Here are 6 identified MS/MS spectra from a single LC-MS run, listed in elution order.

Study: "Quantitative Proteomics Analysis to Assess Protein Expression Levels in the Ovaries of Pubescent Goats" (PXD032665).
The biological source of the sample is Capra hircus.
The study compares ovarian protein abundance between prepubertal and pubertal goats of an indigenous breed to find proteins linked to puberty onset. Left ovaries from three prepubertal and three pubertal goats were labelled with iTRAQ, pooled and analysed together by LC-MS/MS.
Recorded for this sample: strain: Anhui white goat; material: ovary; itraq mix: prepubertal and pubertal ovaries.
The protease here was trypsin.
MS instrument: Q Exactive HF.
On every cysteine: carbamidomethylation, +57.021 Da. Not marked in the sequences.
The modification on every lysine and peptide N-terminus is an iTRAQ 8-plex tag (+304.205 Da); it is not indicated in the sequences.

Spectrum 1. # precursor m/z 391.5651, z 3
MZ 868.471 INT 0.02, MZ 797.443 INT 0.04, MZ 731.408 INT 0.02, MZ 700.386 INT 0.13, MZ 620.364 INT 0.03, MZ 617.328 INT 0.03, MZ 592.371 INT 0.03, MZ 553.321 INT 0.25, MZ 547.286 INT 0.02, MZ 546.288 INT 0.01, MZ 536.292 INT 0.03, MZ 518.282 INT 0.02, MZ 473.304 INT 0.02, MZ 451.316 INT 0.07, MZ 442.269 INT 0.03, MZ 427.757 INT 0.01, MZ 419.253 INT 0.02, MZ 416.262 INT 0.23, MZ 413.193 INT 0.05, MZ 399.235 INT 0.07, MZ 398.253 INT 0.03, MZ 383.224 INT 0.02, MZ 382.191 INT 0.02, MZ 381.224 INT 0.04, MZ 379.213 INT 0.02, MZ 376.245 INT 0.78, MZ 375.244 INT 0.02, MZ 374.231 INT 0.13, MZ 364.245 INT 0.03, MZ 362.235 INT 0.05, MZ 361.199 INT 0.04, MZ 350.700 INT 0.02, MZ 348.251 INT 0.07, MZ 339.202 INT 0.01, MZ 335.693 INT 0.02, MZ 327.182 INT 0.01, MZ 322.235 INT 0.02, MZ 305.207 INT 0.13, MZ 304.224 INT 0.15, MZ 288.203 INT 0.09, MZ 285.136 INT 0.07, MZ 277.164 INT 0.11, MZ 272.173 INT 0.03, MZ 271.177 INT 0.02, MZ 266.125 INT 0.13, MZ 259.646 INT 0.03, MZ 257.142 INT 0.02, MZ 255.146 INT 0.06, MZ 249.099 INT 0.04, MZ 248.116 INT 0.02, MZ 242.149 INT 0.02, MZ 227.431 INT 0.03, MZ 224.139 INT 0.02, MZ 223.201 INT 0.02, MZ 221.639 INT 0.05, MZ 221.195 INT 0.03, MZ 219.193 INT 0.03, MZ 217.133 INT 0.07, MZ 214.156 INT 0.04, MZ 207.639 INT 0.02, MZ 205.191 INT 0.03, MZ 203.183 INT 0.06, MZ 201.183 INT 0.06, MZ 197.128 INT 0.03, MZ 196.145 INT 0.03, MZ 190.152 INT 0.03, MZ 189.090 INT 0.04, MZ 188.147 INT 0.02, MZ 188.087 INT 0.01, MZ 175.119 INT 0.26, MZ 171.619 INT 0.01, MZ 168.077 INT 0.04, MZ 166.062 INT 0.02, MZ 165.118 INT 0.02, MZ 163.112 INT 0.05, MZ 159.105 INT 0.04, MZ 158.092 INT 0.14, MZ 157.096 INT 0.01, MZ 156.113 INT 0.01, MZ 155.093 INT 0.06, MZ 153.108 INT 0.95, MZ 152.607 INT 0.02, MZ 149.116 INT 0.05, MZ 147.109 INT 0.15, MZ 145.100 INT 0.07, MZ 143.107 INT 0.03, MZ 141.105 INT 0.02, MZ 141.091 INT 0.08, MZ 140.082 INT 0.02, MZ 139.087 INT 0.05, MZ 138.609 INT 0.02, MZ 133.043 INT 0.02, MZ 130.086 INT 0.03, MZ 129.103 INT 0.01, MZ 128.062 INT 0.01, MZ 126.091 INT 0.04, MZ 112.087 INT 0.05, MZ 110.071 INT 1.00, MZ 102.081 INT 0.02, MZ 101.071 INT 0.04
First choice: APFHQLR (prob. 0.99)
Error: -2.9 ppm
Backbone bonds with an ion: 6 of 6
Precursor neutral mass: 1171.673 Da
Assignments: 110.07 [imm(H)]; 376.25 [b1]; 175.12 [y1]; 553.32 [y4]; 416.26 [y3]; 158.09 [y1-NH3]; 266.13 [internal HQ]; 700.39 [y5]; 277.16 [y4++]; 288.20 [y2]; 399.24 [y3-NH3]; 348.25 [a1]; 285.14 [internal FH]; 112.09 [imm(R-NH3)]; 413.19 [internal FHQ]; 214.16 [internal QL-CO]; 101.07 [imm(Q)]; 797.44 [y6]; 620.36 [b3]; 536.29 [y4-NH3]; 398.25 [y3-H2O]; 592.37 [a3]; 382.19 [internal PFH]; 271.18 [y2-NH3]; 868.47 [b5-NH3]; 257.14 [internal FH-CO]; 473.30 [b2]; 242.15 [internal QL]; 350.70 [y5++]

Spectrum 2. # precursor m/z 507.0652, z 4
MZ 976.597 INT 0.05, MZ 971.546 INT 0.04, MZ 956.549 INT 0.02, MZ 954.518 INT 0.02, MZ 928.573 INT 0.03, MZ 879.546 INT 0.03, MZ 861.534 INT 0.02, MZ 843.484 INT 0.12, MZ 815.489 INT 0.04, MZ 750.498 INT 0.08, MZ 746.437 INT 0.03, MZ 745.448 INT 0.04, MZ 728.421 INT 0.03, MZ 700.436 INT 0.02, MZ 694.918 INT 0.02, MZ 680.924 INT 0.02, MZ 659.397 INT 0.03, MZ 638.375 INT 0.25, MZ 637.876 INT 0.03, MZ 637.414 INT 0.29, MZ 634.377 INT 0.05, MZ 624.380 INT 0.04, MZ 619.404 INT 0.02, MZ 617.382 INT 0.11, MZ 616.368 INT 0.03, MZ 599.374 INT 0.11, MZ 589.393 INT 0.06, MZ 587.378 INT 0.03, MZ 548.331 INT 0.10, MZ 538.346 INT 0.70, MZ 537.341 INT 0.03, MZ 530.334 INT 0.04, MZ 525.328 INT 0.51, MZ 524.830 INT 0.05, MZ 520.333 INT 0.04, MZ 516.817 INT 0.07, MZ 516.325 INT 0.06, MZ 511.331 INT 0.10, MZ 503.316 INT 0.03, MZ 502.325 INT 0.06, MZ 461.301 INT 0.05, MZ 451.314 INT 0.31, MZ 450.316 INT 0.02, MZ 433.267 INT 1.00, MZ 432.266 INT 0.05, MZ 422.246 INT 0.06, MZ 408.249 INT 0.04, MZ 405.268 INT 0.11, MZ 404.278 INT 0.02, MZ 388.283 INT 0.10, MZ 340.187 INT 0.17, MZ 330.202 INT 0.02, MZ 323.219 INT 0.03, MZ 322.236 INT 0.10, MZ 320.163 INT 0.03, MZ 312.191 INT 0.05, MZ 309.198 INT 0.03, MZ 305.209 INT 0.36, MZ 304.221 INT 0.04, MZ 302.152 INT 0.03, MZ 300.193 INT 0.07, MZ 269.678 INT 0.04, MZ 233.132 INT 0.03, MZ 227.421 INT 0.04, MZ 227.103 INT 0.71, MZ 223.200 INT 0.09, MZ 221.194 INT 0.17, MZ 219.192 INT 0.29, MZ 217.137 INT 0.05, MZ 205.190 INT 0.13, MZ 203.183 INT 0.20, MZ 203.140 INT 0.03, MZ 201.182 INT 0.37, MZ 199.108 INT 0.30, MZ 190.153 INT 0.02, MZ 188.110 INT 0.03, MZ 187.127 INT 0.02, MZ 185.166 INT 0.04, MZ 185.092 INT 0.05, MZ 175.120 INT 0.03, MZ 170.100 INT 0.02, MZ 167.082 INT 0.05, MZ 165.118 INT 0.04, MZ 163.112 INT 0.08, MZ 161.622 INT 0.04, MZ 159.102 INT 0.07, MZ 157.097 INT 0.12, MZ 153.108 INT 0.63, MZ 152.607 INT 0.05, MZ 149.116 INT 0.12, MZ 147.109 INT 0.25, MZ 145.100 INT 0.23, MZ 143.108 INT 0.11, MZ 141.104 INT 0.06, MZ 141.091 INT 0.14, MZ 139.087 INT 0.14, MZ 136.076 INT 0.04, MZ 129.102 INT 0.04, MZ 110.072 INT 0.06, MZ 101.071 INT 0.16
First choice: QPSKPEIVSK (prob. 0.99)
Error: -4.0 ppm
Backbone bonds with an ion: 7 of 9
Precursor neutral mass: 2024.232 Da
Assignments: 433.27 [b1]; 538.35 [y2]; 525.33 [b4++]; 305.21 [intact tag]; 451.31 [y1]; 637.41 [y3]; 638.38 [b6++]; 340.19 [internal PEI]; 101.07 [imm(Q)]; 843.48 [internal PSKPE]; 405.27 [a1]; 750.50 [y4]; 516.82 [b4-NH3++]; 300.19 [internal IVS]; 516.33 [b4-H2O++]; 502.33 [a2]; 976.60 [y6]; 520.33 [y2-H2O]; 269.68 [y2++]; 879.55 [y5]; 659.40 [internal KPE]; 694.92 [b7++]; 861.53 [y5-H2O]; 619.40 [y3-H2O]

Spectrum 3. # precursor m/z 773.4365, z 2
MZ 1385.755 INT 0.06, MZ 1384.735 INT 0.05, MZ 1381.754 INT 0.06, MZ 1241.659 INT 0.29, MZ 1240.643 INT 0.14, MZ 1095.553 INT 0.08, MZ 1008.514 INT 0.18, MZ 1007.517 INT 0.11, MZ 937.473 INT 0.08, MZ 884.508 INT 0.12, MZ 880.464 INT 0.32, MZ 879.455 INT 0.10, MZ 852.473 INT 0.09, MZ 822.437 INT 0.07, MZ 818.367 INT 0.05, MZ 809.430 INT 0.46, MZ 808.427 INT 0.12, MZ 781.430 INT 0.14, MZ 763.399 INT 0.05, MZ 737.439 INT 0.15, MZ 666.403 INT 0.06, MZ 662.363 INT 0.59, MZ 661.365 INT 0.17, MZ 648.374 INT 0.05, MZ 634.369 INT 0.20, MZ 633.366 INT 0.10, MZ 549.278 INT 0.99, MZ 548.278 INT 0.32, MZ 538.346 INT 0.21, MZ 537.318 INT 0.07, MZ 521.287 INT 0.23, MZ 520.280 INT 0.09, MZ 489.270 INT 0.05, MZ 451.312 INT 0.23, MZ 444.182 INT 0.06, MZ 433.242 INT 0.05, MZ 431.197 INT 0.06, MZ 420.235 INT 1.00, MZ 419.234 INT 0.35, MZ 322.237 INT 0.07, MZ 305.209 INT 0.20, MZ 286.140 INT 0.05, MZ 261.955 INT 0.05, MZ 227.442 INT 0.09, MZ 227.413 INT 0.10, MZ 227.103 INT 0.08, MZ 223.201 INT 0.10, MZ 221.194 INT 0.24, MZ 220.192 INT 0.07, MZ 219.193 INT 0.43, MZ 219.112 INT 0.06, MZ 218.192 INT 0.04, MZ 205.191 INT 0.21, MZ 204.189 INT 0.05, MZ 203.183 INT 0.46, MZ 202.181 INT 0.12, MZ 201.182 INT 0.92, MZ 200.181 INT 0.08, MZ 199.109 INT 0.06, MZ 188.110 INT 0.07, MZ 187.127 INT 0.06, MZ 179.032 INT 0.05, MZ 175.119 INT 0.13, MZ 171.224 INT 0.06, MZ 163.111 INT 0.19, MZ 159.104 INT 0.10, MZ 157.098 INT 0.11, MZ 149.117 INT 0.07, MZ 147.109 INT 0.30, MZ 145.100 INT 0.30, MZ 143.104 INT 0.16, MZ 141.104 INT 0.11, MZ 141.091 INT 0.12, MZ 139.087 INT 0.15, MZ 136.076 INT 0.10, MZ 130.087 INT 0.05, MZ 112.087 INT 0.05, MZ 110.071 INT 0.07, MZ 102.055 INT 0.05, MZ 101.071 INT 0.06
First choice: DEIFAQSK (prob. 0.99)
Error: -4.9 ppm
Backbone bonds with an ion: 7 of 7
Precursor neutral mass: 1544.858 Da
Assignments: 420.24 [b1]; 549.28 [b2]; 662.36 [b3]; 809.43 [b4]; 880.46 [b5]; 451.31 [y1]; 521.29 [a2]; 538.35 [y2]; 305.21 [intact tag]; 634.37 [a3]; 1008.51 [b6]; 737.44 [y4]; 781.43 [a4]; 884.51 [y5]; 852.47 [a5]; 1095.55 [b7]; 101.07 [imm(Q)]; 666.40 [y3]; 102.06 [imm(E)]

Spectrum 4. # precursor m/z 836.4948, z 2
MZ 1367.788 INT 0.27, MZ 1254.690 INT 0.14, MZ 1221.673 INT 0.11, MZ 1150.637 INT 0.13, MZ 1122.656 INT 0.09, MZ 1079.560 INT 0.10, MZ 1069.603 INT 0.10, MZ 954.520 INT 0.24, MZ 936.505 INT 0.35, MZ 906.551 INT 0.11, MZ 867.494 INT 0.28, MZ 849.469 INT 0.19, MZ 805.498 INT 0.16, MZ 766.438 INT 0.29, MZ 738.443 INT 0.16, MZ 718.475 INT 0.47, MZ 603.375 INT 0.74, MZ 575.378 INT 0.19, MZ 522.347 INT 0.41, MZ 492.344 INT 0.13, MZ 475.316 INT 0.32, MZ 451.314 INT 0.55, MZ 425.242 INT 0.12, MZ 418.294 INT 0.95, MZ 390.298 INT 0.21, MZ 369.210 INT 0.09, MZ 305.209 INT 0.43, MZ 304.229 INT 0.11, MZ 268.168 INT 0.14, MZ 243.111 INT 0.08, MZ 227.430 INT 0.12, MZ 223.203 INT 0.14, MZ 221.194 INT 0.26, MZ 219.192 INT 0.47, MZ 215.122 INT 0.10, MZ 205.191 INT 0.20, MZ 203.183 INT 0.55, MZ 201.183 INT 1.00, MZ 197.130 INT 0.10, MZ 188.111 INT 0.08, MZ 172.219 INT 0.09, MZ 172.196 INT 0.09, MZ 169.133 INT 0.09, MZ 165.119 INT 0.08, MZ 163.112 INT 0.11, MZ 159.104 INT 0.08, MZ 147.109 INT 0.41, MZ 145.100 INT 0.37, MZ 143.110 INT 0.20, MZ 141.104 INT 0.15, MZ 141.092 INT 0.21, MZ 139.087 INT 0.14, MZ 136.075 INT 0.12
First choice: LGQYTSPVAK (prob. 0.99)
Error: -4.0 ppm
Backbone bonds with an ion: 8 of 9
Precursor neutral mass: 1670.975 Da
Assignments: 418.29 [b1]; 603.38 [b3]; 451.31 [y1]; 718.48 [y4]; 305.21 [intact tag]; 522.35 [y2]; 936.51 [b6-H2O]; 475.32 [b2]; 766.44 [b4]; 867.49 [b5]; 954.52 [b6]; 390.30 [a1]; 849.47 [b5-H2O]; 575.38 [a3]; 805.50 [y5]; 738.44 [a4]; 1254.69 [y9]; 1150.64 [b8]; 136.08 [imm(Y)]; 1221.67 [b9]; 906.55 [y6]; 1069.60 [y7]; 197.13 [internal PV]; 169.13 [internal PV-CO]

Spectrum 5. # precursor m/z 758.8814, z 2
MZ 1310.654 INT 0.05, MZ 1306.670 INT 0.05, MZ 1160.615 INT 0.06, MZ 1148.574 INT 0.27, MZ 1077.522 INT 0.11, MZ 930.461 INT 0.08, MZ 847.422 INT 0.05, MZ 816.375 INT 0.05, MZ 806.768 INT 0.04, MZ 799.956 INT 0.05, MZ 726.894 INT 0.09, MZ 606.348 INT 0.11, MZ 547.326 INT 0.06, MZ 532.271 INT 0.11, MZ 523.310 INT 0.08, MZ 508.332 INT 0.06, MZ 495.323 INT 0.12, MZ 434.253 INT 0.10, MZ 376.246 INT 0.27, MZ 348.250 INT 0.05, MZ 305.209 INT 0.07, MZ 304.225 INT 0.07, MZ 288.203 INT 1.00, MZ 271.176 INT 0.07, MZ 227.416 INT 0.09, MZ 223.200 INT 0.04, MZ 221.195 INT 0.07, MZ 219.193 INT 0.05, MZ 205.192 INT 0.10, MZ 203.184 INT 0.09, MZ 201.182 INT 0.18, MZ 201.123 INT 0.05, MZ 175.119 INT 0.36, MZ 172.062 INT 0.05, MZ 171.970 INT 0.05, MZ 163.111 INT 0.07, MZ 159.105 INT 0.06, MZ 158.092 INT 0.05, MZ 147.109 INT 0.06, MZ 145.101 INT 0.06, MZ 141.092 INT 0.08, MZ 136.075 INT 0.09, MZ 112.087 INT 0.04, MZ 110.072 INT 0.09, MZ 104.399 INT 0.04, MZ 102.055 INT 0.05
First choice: AFM(ox)VTDEDIR (prob. 0.99)
Error: -4.2 ppm
Backbone bonds with an ion: 6 of 9
Protein: Methyl-CpG binding domain protein 3 (MBD3, A0A452FYC6)
Position in protein: 217-226
Precursor neutral mass: 1515.748 Da
Assignments: 288.20 [y2]; 175.12 [y1]; 376.25 [b1]; 495.32 [a2]; 532.27 [y4]; 1077.52 [y9-CH4SO]; 523.31 [b2]; 271.18 [y2-NH3]; 847.42 [y7]; 158.09 [y1-NH3]; 348.25 [a1]; 201.12 [internal VT]; 102.06 [imm(E)]; 112.09 [imm(R-NH3)]

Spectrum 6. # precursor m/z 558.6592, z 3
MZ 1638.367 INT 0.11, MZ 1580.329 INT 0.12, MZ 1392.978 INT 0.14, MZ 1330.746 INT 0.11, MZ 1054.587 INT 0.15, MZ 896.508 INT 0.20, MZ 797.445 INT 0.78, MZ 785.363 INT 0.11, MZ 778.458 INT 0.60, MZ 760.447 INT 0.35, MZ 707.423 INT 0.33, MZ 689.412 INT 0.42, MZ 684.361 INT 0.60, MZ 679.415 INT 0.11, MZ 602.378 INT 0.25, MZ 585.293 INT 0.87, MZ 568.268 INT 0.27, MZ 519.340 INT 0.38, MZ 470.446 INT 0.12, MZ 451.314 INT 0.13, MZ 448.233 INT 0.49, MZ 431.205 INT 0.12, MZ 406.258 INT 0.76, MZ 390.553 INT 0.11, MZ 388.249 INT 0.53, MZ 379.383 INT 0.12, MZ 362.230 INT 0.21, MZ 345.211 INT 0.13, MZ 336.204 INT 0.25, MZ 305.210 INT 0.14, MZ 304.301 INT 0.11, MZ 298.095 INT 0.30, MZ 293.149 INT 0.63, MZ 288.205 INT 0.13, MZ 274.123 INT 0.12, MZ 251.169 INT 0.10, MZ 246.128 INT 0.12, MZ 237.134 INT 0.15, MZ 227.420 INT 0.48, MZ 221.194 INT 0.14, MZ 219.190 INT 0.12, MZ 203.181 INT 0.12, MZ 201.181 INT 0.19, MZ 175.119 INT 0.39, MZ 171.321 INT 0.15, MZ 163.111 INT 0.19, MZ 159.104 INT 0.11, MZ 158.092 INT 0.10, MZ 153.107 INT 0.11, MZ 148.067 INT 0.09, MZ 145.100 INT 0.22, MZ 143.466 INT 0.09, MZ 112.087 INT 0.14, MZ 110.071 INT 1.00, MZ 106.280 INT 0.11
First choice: TITSAVLVHCLR (prob. 0.99)
Error: -2.6 ppm
Backbone bonds with an ion: 11 of 11
Precursor neutral mass: 1672.956 Da
Assignments: 110.07 [imm(H)]; 585.29 [y4]; 797.45 [y6]; 406.26 [b1]; 293.15 [y4++]; 684.36 [y5]; 778.46 [b5]; 448.23 [y3]; 689.41 [b4-H2O]; 175.12 [y1]; 519.34 [b2]; 760.45 [b5-H2O]; 707.42 [b4]; 298.10 [internal HC]; 568.27 [y4-NH3]; 602.38 [b3-H2O]; 896.51 [y7]; 237.13 [internal VH]; 1054.59 [y9]; 305.21 [intact tag]; 112.09 [imm(R-NH3)]; 288.21 [y2]; 246.13 [internal CL-CO]; 274.12 [internal CL]; 431.21 [y3-NH3]; 158.09 [y1-NH3]